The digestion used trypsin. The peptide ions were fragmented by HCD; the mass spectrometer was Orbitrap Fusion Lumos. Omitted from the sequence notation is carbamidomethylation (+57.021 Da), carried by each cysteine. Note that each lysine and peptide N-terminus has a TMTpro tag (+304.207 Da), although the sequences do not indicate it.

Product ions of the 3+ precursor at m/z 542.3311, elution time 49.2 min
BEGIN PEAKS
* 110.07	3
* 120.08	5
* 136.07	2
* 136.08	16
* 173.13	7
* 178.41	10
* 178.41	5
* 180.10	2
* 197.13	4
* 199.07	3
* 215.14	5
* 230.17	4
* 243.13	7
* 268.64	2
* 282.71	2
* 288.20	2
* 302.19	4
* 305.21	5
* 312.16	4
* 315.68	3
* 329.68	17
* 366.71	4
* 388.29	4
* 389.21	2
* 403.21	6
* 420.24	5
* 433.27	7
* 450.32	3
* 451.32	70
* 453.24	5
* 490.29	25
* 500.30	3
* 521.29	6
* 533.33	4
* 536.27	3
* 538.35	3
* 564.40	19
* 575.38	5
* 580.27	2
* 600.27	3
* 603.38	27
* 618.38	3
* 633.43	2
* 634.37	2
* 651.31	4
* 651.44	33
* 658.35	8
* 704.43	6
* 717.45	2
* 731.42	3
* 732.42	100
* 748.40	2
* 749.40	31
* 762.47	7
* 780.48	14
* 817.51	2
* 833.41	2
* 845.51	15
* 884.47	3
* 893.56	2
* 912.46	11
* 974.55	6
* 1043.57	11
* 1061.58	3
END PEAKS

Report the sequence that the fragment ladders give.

The precursor at m/z 542.3311 with charge 3+ has a neutral mass of 1623.971 Da.

Starting from water plus a proton (19.018), the y series reads from the C-terminus:
y1 451.32: +432.30 = K(+304.21)
y2 564.40: +113.08 = L/I
y3 651.44: +87.04 = S
y4 780.48: +129.04 = E
y5 893.56: +113.08 = L/I
What is left from the last y ion to MH+: 731.42 = a stretch that the mass alone does not identify

Series: b; read from: N-terminus; start: a proton (1.007):
b1 433.27: +432.26 = Q with the terminal +304.21
b2 490.29: +57.02 = G
b3 603.38: +113.09 = L/I
b4 732.42: +129.04 = E
b5 845.51: +113.09 = L/I
b6 974.55: +129.04 = E
b7 1061.58: +87.03 = S
Gap between the last b ion and the whole peptide (MH+, less water): 545.39 = tentatively K(+304.21) + L/I, order unknown

Matched to QGLEIESLK, 1623.969 Da calc. Telling L from I takes more than these masses.

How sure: very strong
Fragment assignments: 732.42 -> b4 | 451.32 -> y1 | 651.44 -> y3 | 603.38 -> b3 | 490.29 -> b2 | 564.40 -> y2 | 845.51 -> b5 | 780.48 -> y4 | 1043.57 -> b7-H2O | 433.27 -> b1 | 762.47 -> y4-H2O | 243.13 -> LE internal | 704.43 -> a4 | 974.55 -> b6 | 215.14 -> LE-CO internal | 575.38 -> a3 | 305.21 -> cleaved tag | 1061.58 -> b7 | 282.71 -> y2²⁺ | 893.56 -> y5 | 633.43 -> y3-H2O | 817.51 -> a5